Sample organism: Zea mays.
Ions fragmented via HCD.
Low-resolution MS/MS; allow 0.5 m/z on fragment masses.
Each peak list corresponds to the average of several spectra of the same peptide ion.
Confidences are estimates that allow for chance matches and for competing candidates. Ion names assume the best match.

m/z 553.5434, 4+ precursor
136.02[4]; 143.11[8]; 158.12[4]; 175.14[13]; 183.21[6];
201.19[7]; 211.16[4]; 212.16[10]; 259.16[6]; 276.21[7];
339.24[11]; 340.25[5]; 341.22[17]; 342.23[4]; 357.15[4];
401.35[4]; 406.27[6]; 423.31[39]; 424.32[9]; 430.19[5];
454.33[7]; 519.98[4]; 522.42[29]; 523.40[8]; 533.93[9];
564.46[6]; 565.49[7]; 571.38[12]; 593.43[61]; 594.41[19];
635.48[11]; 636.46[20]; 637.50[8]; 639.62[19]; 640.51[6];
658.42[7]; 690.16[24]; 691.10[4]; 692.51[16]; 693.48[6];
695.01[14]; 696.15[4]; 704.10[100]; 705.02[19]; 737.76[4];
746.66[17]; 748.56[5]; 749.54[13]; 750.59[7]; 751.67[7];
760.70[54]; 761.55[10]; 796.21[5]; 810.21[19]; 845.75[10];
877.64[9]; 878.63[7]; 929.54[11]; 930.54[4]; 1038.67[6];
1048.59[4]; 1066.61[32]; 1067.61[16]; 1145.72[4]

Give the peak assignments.
b13 2+ = 704.10 | y5 = 593.43 | b14 2+ = 760.70 | y3 = 423.31 | b10 = 1066.61 | y4 = 522.42 | b12 2+ = 639.62 | y5 M+1 = 594.41 | b15 2+ = 810.21 | b10 M+1 = 1067.61 | y6 = 692.51 | b13-H2O 2+ or y19 3+ = 695.01 | y1 = 175.14 | b5 = 571.38 | b9 = 929.54 | y3 2+ = 212.16 | b16 2+ = 845.75 | b10 2+ = 533.93 | y3 M+1 = 424.32 | y4 M+1 = 523.40 | y2 = 276.21 | b6 = 658.42 | y6 M+1 = 693.48 | y2-NH3 = 259.16 | y3-NH3 = 406.27 | b9 M+1 = 930.54 | y10 = 1145.72 | y1-NH3 = 158.12

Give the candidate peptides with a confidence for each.
ERIGDSLSAHPNELVAVFTR
Probability correct: 99%

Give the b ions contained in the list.
b5, b6, b9, b10, b12, b13, b14, b15 and b16.

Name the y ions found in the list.
y1, y2, y3, y4, y5, y6 and y10.

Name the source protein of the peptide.
Sucrose synthase 2 (SUS1, P49036), residues 18 to 37.